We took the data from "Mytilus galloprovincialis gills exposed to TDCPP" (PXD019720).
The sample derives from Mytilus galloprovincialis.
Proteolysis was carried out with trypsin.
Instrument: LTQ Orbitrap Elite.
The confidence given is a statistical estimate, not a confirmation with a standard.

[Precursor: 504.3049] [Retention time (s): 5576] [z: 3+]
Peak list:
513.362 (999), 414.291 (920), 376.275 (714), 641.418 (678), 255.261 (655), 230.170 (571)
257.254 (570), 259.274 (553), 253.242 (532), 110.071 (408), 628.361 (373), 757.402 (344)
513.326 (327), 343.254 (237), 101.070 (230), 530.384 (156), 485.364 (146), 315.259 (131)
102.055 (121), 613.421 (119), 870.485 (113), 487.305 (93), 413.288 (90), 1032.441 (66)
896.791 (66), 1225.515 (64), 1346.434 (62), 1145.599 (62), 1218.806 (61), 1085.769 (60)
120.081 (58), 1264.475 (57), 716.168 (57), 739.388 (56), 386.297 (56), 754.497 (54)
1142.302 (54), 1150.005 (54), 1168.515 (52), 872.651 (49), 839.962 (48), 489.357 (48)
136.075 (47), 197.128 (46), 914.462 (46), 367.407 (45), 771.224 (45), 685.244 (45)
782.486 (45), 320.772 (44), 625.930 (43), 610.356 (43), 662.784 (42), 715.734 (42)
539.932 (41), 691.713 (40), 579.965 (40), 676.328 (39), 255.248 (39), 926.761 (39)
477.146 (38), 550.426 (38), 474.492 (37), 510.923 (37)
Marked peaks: b(3) at 513.362 | b(2) at 414.291 | y(1) at 376.275 | b(4) at 641.418 | tag ion at 230.170 | immonium H at 110.071 | y(3) at 628.361 | y(4) at 757.402 | b(1) at 343.254 | immonium Q at 101.070 | a(3) at 485.364 | a(1) at 315.259 | immonium E at 102.055 | a(4) at 613.421 | y(5) at 870.485 | y(4)-18 at 739.388 | a(2) at 386.297 | b(5) at 754.497 | y(3)-18 at 610.356
Proposed peptides:
1. [+229.1629]-IAVQIEDHK[+229.1629]: very strong, 99%
PTMs: a TMT 6/10/11-plex tag on the N-terminus and a TMT 6/10/11-plex tag on K9; Precursor error: +0.5 ppm; Protein match: Dystonin (MGAL_10B005240, A0A8B6H9N8); Taxon: Mytilus galloprovincialis; Neutral mass: 1509.893 Da